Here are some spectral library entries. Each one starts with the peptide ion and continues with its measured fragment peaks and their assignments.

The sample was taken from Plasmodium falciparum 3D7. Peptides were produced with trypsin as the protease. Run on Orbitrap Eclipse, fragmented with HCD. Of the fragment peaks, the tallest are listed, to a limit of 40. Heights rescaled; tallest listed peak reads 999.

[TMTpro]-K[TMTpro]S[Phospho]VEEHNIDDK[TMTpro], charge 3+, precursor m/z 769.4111
110.071 242 (Imm-H)
120.081 158
181.584 494
230.170 320
233.180 114
305.214 378 (whole tag)
388.288 191
392.247 124
451.320 529 (y1)
506.290 192
533.301 203
566.347 179 (y2)
577.364 134
605.358 314
635.369 81
680.370 117
681.373 165 (y3)
704.390 174
705.919 97
711.416 94
711.918 663
718.443 290
720.423 127
720.923 999
722.400 155
729.929 466
737.088 296
779.438 100
908.503 75 (y5)
972.514 84
990.528 84
1024.559 93
1027.066 86
1261.692 148
1262.689 193
1265.697 132
1266.702 140
1267.705 168
1279.702 120
1286.716 91
Confidence in the match: near certain, 99%

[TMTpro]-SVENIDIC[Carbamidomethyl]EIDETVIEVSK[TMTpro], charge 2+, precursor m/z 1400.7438
136.076 59
181.585 999
201.124 48 (int(TV))
212.103 44
227.103 40
230.170 107
232.177 37
289.771 40
290.081 37 (int(C[Carbamidomethyl]E))
305.215 136 (whole tag)
388.289 51
392.247 210 (b1)
403.165 42 (int(IC[Carbamidomethyl]E))
420.241 40
451.321 246 (y1)
460.084 37
468.724 37
473.304 56 (b2-H2O)
491.316 75 (b2)
498.569 39
515.352 71
518.193 41 (int(DIC[Carbamidomethyl]E))
538.354 204 (y2)
620.359 115 (b3)
637.420 109 (y3)
706.406 56 (a4)
734.401 231 (b4)
766.465 69 (y4)
843.904 37
847.485 99 (b5)
879.553 72 (y5)
880.544 50
962.514 202 (b6)
1000.779 41
1075.600 61 (b7)
1076.604 65 (b7 iso1)
1078.674 38
1123.378 36
1765.990 37
1900.507 94
Confidence in the match: near certain, 99%

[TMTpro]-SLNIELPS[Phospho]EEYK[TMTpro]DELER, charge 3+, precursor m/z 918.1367
110.071 158
120.081 140
136.076 269 (Imm-Y)
175.119 538 (y1)
181.583 774
181.590 108
228.134 143 (int(LN))
230.170 485
233.180 122
248.194 172
305.215 453 (whole tag)
388.288 226
392.247 417 (b1)
417.246 195 (y3)
418.299 110
419.257 140
451.321 548
505.331 205 (b2)
528.277 104 (y4-H2O)
546.289 757 (y4)
580.364 106
619.374 999 (b3)
628.846 106 (y7++)
661.315 110 (y5)
704.464 147 (a4)
732.458 421 (b4)
806.396 156
833.506 125 (a5)
840.925 280 (y11-H3PO4++)
861.501 990 (b5)
885.478 766 (p-H3PO4+++)
891.482 129
897.466 109 (y12-H3PO4++)
974.586 441 (b6)
1247.645 273
1249.149 237
1250.155 288
1256.670 149
1526.720 115
1680.838 570 (y11-H3PO4)
Confidence in the match: near certain, 99%

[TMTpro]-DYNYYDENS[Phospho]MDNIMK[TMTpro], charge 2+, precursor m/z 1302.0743
110.071 86
136.076 293 (Imm-Y)
173.150 93
178.166 63
179.170 75
181.582 594
181.589 165
230.077 68 (int(DN))
230.170 493
232.177 97
233.180 179
245.077 66 (int(DE))
248.194 99
278.113 108 (int(YN))
305.215 605 (whole tag)
348.258 102
350.146 55
388.288 259
419.258 62
420.242 963 (b1)
430.139 53
441.177 60 (int(YNY))
451.321 999 (y1)
461.304 68
534.285 86
541.173 54
555.311 154 (a2)
582.362 537 (y2)
583.306 265 (b2)
669.355 177 (a3)
695.446 95 (y3)
697.349 557 (b3)
809.488 204 (y4)
832.418 267 (a4)
860.412 285 (b4)
996.485 69
1023.477 100 (b5)
1138.503 231 (b6)
1268.550 93
1381.588 58 (b8)
Confidence in the match: near certain, 99%